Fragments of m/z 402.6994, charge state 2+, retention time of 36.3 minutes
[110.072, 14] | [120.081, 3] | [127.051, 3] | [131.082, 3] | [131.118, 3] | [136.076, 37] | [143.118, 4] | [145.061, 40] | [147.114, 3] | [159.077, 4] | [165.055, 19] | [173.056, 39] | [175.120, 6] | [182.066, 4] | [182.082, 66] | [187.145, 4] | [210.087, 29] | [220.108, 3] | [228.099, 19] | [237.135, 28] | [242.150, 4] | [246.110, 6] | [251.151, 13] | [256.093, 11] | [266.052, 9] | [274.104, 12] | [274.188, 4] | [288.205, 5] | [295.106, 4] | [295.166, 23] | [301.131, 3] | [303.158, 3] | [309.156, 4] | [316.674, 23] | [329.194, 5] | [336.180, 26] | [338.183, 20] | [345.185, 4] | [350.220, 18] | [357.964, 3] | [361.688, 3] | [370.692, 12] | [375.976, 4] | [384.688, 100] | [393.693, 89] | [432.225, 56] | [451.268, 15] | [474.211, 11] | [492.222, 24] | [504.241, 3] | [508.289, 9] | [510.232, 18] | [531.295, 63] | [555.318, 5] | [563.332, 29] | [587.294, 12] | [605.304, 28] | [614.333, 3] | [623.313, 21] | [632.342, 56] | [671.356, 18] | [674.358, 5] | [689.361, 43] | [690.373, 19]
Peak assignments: 110.07 [Imm-H] | 131.08 [int(GT-CO)] | 136.08 [Imm-Y] | 145.06 [a(2)+] | 159.08 [int(GT)] | 173.06 [b(2)+] | 182.08 [y(1)+] | 237.14 [int(VH)] | 246.11 [a(3)+] | 251.15 [int(HL)] | 256.09 [b(3)-H2O+] | 274.10 [b(3)+] | 295.17 [y(2)+] | 303.16 [b(6)-H2O++] | 316.67 [y(5)++] | 336.18 [y(6)-H2O++] | 338.18 [int(TVH)] | 345.19 [y(6)++] | 350.22 [int(VHL)] | 393.69 [precursor-H2O++] | 432.23 [y(3)+] | 451.27 [int(TVHL)] | 492.22 [b(5)-H2O+] | 510.23 [b(5)+] | 531.30 [y(4)+] | 605.30 [b(6)-H2O+] | 614.33 [y(5)-H2O+] | 623.31 [b(6)+] | 632.34 [y(5)+] | 671.36 [y(6)-H2O+] | 689.36 [y(6)+]
ID: N[Deamidated]GTVHLY 0.99
Mods: deamidation on N1
Chemical formula: C36H53N9O12
Share of listed intensity explained: 70%
Protein's organism: Homo sapiens
Residues the ladder does not order: none

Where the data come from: The biological material was derived from Homo sapiens. The technique used to fragment the peptides was HCD.